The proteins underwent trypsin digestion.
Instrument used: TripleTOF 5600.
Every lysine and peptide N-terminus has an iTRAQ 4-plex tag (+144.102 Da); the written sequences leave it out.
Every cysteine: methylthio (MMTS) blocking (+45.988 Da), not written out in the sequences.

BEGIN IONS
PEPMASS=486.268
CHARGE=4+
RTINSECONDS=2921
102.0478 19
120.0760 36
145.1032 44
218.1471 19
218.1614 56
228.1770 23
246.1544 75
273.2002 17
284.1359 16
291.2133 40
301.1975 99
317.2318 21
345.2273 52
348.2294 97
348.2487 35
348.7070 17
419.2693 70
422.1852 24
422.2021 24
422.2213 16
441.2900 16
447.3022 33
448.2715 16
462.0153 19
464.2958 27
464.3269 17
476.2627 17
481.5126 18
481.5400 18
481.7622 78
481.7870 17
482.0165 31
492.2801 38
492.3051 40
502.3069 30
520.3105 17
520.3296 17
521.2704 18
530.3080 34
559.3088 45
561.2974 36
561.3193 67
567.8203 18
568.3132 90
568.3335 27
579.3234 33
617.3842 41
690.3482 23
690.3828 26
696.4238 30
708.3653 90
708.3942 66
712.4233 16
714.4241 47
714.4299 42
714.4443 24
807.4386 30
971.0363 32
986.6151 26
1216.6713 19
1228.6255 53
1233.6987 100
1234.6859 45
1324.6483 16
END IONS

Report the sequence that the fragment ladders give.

Precursor m/z 486.268, charge 4+, neutral mass 1941.043 Da.

For the y series, read from the C-terminus and start from water plus a proton (19.018):
y1 291.2133: +272.1955 = K(+144.10)
y2 348.2294: +57.0161 = G
y3 419.2693: +71.0399 = A
y4 520.3296: +101.0603 = T
y5 617.3842: +97.0546 = P
y6 714.4241: +97.0399 = P
y7 986.6151: +272.1910 = K(+144.10)
y9 1234.6859: +248.0708 = a gap that may be C(+45.99) + V, or M(+15.99) + T (this step gives no order)
Last y -> MH+ (whole peptide): 707.36 = residues left unassigned

b ladder, read from the N-terminal end, beginning with a proton (1.007):
b1 246.1544: +245.1471 = T with the terminal +144.10
b2 345.2273: +99.0729 = V
b4 579.3234: +234.0961 = a gap that may be A + Y, or F + S, or H + P (this step gives no order)
b5 708.3653: +129.0419 = E
b6 807.4386: +99.0733 = V
b8 1228.6255: +421.1869 = a gap that may be C(+45.99) + K(+144.10) (this step gives no order)

From b 807.4386, y 986.6151 and the neutral mass: 149.00 = C(+45.99)

What the steps support is TV(234.0961 Da)EVCKPPTAGK; they leave the rest open.

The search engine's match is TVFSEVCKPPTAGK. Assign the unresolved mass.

234.0961: FS, 234.100 by calculation
Calculated mass 1941.043 Da; observed 1941.043 Da.

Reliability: secure, 99%
Interpreted peaks: 291.2133 -> y1, 348.2294 -> y2, 419.2693 -> y3, 520.3296 -> y4, 617.3842 -> y5, 714.4241 -> y6, 986.6151 -> y7, 568.3132 -> y8^2, 1234.6859 -> y9, 246.1544 -> b1, 345.2273 -> b2, 579.3234 -> b4, 708.3653 -> b5, 807.4386 -> b6, 1228.6255 -> b8, 502.3069 -> y4-H2O, 696.4238 -> y6-H2O, 348.7070 -> y6-H2O^2, 559.3088 -> y8-H2O^2, 1216.6713 -> y9-H2O, 561.3193 -> b4-H2O, 690.3482 -> b5-H2O, 218.1614 -> a1, 317.2318 -> a2, 464.2958 -> a3, 481.7622 -> p-H2O^4, 482.0165 -> p-NH3^4, 422.2021 -> internal-CK, 521.2704 -> internal-VCK